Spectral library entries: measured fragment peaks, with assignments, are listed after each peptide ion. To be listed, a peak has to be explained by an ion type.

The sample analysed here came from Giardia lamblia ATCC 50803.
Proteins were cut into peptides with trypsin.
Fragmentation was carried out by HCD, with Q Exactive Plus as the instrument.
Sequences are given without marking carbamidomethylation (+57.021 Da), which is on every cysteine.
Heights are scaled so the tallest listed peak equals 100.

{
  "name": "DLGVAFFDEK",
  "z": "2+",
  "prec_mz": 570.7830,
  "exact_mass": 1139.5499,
  "mz": [84.081,86.097,88.040,102.055,120.081,129.102,130.086,143.118,147.113,157.097,171.113,191.118,201.123,219.113,228.134,229.118,245.076,258.144,263.102,268.129,276.155,286.139,295.145,357.212,366.180,373.171,375.203,385.208,391.182,410.171,481.205,538.250,685.317,756.356,855.423,912.446],
  "i": [3.7,40.6,3.1,1.9,9.7,15.9,2.7,1.6,6.2,3.6,2.0,2.7,100.0,4.5,5.3,28.6,1.3,8.1,1.8,1.4,12.3,37.7,1.2,4.7,1.0,1.3,1.6,3.3,10.1,3.0,2.6,10.8,13.0,31.0,4.5,23.5],
  "annotation": ["imm(K-NH3)","imm(L/I)","a1","imm(E)","imm(F)","y1-H2O","y1-NH3","int(LG-CO)","y1","int(GV)","int(LG)","int(AF-CO)","a2","int(AF)","int(GVA)","b2","int(DE)","a3","int(FD)","b3-H2O","y2","b3","int(FF)","a4","int(AFF)","y3-H2O","int(GVAF)","b4","y3","int(FFD)","int(AFFD)","y4","y5","y6","y7","y8"]
}
Match probability: 0.99

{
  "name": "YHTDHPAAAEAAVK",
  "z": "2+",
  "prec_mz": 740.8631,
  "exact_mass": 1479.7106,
  "mz": [110.072,129.103,130.086,147.113,246.181,273.135,301.129,317.218,354.142,388.256,402.178,517.206,547.239,573.746,582.292,582.756,618.280,626.270,650.327,650.825,654.264,659.336,731.858,827.462,964.520,1079.555,1093.473,1164.499,1180.602,1235.538],
  "i": [26.8,74.8,35.9,78.2,29.0,11.7,100.0,15.2,9.2,11.5,28.3,31.4,34.2,10.0,7.9,56.9,29.3,11.9,8.7,9.6,35.1,29.6,49.2,80.2,35.4,12.1,8.4,10.9,44.9,31.2],
  "annotation": ["imm(H)","y1-H2O","y1-NH3","y1","y2","a2","b2","y3","int(HTD)","y4","b3","b4","b10(2+)","b11-H2O(2+)","y12-NH3(2+)","b11(2+)","b12(2+)","a5","y13-H2O(2+)","y13-NH3(2+)","b5","y13(2+)","p-H2O(2+)","y9","y10","y11","b10","b11","y12","b12"]
}
Match probability: 0.99

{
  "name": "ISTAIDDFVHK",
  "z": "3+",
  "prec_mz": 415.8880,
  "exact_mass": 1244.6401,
  "mz": [88.040,110.072,120.081,129.102,130.086,147.113,173.128,183.113,201.123,242.113,260.123,266.161,284.172,286.177,355.197,383.239,428.219,437.228,472.746,530.310,645.334,742.354,760.363,873.446,944.485],
  "i": [20.1,56.3,100.0,46.5,21.0,44.3,42.9,6.9,41.2,44.7,12.2,20.0,46.8,5.6,7.6,8.8,5.7,14.9,7.7,16.5,18.1,6.4,52.8,29.3,24.1],
  "annotation": ["imm(D)","imm(H)","imm(F)","y1-H2O","y1-NH3","y1","a2","b2-H2O","b2","int(STA-H2O)","int(STA)","y2-H2O","y2","int(TAI)","b4-H2O","y3","y7-H2O(2+)","y7(2+)","y8(2+)","y4","y5","y6-H2O","y6","y7","y8"]
}
Match probability: 0.99

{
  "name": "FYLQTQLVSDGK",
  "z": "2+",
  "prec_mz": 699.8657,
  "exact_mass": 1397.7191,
  "mz": [101.071,120.081,129.102,130.086,136.076,147.113,185.165,187.108,204.134,212.102,213.159,230.113,242.150,249.160,277.154,283.144,311.139,319.163,343.199,406.194,424.220,479.256,505.264,536.296,552.291,601.328,618.352,729.378,746.409,847.452,957.500,958.489,975.512,1088.594],
  "i": [16.3,68.8,40.3,15.3,99.0,31.7,7.8,6.7,20.4,6.7,5.5,10.3,19.1,10.3,6.3,100.0,69.6,6.4,9.1,36.8,6.8,5.6,15.9,6.2,6.6,7.7,14.6,7.6,10.0,41.7,7.5,16.4,22.5,31.7],
  "annotation": ["imm(Q)","imm(F)","y1-H2O","y1-NH3","imm(Y)","y1","int(LV-CO)","y2-NH3","y2","int(QT-H2O)","int(LV)","int(QT)","int(LQ)","int(YL-CO)","int(YL)","a2","b2","y3","int(LQT)","y4","b3","y9-H2O(2+)","y5","y10-NH3(2+)","b4","y6-NH3","y6","y7-NH3","y7","y8","y9-H2O","y9-NH3","y9","y10"]
}
Match probability: 0.99